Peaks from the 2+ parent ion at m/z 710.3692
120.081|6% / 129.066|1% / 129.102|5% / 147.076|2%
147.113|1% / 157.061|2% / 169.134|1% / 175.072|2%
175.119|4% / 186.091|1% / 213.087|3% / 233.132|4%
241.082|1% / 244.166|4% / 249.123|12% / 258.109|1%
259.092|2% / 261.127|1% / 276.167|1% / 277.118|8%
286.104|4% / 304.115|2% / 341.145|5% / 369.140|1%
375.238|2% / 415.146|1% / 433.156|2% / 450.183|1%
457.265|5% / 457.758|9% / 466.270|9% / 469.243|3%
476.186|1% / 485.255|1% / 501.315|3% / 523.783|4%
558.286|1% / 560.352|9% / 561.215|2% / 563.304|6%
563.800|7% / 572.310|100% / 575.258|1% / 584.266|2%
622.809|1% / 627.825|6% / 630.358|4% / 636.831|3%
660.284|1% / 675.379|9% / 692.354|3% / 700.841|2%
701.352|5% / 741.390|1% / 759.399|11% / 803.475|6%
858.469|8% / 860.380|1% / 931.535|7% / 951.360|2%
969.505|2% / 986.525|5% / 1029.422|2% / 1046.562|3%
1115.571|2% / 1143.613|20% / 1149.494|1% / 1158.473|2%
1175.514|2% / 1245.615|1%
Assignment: FEPDQKDGKVTR
Posterior probability: 90%
Formula: C61H98N18O21
Monoisotopic mass: 1418.7154 Da
Precursor mass error: +6.0 ppm
Measured neutral mass: 1418.724 Da
Fragment ions: y10++ (572.31), y10 (1143.61), a2 (249.12), y6 (675.38), y5 (560.35), y8-NH3++ (457.76), y8++ (466.27), b2 (277.12), y8 (931.54), y10-NH3++ (563.80), y7 (803.48), y10-H2O++ (563.30), F immonium (120.08), y11-H2O++ (627.83), internal PDQ (341.15), y8-H2O++ (457.27), y9++ (523.78), y1 (175.12), internal PD (213.09), y9 (1046.56), y11++ (636.83), internal PDQK (469.24), internal PDQKD (584.27), y3 (375.24), y2 (276.17), b7 (860.38), b11 (1245.62)

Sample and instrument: The peptides come from proteins digested with trypsin. The fragmentation method was HCD.